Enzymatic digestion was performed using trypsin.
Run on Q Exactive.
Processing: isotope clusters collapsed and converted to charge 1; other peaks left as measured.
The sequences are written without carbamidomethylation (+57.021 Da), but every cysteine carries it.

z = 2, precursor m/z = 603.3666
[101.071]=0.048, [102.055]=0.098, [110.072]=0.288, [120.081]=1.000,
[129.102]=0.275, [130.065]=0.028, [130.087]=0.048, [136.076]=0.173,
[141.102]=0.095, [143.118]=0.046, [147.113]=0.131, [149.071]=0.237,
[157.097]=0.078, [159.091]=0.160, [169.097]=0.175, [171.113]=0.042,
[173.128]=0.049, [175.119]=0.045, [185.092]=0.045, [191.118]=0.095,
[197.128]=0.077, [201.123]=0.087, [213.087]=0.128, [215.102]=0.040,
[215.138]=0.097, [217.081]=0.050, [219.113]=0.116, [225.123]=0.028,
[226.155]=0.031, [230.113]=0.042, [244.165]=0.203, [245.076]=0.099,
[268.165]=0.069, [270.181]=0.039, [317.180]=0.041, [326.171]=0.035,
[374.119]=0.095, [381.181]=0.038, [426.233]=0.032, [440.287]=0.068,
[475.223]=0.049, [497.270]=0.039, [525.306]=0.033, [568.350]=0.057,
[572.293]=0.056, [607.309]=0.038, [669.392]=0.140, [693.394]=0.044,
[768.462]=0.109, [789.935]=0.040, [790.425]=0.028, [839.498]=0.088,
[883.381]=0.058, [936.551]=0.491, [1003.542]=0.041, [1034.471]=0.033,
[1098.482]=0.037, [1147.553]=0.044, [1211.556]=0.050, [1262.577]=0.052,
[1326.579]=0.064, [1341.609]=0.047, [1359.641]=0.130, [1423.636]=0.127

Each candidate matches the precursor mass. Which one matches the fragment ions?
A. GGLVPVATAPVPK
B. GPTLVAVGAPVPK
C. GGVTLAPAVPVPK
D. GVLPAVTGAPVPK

Candidate D, GVLPAVTGAPVPK. In terms of matched b and y ions, the counts are 3 for A, 4 for B, 3 for C and 10 for D.

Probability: 99%
Annotated peaks:
129.102,a2
130.087,y1-NH3
147.113,y1
157.097,b2
226.155,y2-H2O
230.113,int TGA
244.165,y2
268.165,int PAV
270.181,b3
426.233,int PAVTG
440.287,y4
497.270,int PAVTGA
568.350,y6
669.392,y7
768.462,y8
839.498,y9
936.551,y10